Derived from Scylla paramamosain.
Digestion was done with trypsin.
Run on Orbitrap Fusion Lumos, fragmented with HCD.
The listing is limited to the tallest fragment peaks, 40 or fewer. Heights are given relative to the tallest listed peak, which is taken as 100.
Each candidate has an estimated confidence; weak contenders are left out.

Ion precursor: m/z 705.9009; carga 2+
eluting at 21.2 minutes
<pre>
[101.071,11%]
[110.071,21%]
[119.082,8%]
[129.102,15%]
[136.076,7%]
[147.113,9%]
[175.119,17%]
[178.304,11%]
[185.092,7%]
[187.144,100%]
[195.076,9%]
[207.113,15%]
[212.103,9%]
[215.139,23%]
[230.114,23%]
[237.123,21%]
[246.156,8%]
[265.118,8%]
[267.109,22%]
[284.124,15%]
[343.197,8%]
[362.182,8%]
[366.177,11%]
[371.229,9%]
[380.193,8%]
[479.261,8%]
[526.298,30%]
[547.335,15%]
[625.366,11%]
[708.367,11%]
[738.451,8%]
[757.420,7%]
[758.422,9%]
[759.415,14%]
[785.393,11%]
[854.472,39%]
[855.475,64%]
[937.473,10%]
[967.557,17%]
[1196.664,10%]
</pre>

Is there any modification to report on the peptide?
The answer is no.

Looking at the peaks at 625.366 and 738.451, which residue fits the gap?
Difference 113.085, in line with leucine or isoleucine (L/I) (residue mass 113.084).

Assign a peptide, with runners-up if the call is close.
{"TITQTQLVHEIK": 0.99}

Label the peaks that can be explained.
101.071 (imm. Q), 110.071 (imm. H), 129.102 (y1-H2O), 147.113 (y1), 187.144 (a2), 215.139 (b2), 343.197 (internal ITQ), 362.182 (internal HEI-H2O), 366.177 (internal VHE), 371.229 (y3-H2O), 380.193 (internal HEI), 479.261 (internal LVHE), 526.298 (y4), 625.366 (y5), 738.451 (y6), 967.557 (y8), 1196.664 (y10)

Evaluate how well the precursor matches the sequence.
A theoretical m/z of 705.9012 puts the error at -0.4 ppm.